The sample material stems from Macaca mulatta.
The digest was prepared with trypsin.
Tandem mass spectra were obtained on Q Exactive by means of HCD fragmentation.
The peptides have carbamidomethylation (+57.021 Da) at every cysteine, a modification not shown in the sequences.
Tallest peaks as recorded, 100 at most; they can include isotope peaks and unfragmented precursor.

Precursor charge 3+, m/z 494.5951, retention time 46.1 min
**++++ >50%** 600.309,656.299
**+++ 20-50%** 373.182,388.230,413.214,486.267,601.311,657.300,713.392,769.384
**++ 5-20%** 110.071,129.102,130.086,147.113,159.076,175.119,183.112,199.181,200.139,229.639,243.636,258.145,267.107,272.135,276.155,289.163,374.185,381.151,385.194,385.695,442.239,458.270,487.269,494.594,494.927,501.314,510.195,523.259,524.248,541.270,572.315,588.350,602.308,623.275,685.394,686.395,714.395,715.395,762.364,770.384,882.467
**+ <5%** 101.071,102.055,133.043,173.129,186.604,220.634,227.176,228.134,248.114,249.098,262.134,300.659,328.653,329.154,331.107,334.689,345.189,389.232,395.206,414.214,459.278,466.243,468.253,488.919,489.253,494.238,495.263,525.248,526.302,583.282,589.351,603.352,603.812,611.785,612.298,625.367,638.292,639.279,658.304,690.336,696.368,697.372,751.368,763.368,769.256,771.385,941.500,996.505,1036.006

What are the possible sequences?
RDTINLLDQHEK [confident]

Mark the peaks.
101.07 imm Q | 102.06 imm E | 110.07 imm H | 129.10 y1-H2O | 130.09 y1-NH3 | 147.11 y1 | 199.18 internal-LL-CO | 200.14 internal-IN-CO | 227.18 internal-LL | 228.13 internal-IN | 243.64 b4++ | 249.10 internal-HE-H2O | 258.15 y2-H2O | 262.13 y4-H2O++ | 267.11 internal-HE | 272.14 b2 | 276.16 y2 | 300.66 b5++ | 328.65 y5++ | 329.15 y5++ isotope | 345.19 a3 | 373.18 b3 | 374.19 b3 isotope | 381.15 internal-DQH | 385.19 y6++ | 385.70 y6++ isotope | 395.21 y3-H2O | 413.21 y3 | 414.21 y3 isotope | 458.27 a4 | 459.28 a4 isotope | 468.25 b4-H2O | 486.27 b4 | 487.27 b4 isotope | 488.92 prec-NH3+++ | 489.25 prec-NH3+++ isotope | 494.24 internal-LDQH | 494.59 prec+++ | 494.93 prec+++ isotope | 495.26 prec+++ 2nd isotope | 510.20 internal-DQHE | 523.26 y4-H2O | 524.25 y4-NH3 | 525.25 y4-NH3 isotope | 541.27 y4 | 572.32 a5 | 583.28 b5-NH3 | 600.31 b5 | 601.31 b5 isotope | 603.81 b10++ | 638.29 y5-H2O | 656.30 y5 | 657.30 y5 isotope | 658.30 y5 2nd isotope | 685.39 a6 | 686.40 a6 isotope | 696.37 b6-NH3 | 697.37 b6-NH3 isotope | 713.39 b6 | 714.40 b6 isotope | 715.40 b6 2nd isotope | 751.37 y6-H2O | 769.38 y6 | 770.38 y6 isotope | 771.39 y6 2nd isotope | 882.47 y7 | 941.50 b8 | 996.51 y8

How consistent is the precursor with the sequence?
A theoretical m/z of 494.5951 puts the error at 0.0 ppm.

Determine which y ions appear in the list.
y1, y2, y3, y4, y5, y6, y7 and y8.

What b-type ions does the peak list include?
b2, b3, b4, b5, b6, b8 and b10.